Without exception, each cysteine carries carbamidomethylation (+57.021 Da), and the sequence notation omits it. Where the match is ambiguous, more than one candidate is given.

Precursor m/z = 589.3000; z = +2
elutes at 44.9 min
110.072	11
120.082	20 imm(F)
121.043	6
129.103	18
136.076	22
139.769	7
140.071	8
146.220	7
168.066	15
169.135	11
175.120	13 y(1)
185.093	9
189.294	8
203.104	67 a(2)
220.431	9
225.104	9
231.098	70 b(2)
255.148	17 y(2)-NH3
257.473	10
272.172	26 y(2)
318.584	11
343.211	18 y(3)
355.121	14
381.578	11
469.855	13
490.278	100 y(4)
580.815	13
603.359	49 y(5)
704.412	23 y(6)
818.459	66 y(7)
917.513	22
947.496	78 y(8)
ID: TEENTIFAPR [99%]
Formula: C51H80N14O18
Protein: Protein PBDC1 (PBDC1, Q9BVG4)
Organism: Homo sapiens
Observed mass: 1176.585 Da
Residues whose order the peaks leave open: T1-E2

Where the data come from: Source organism: Homo sapiens. Peptides were fragmented with HCD.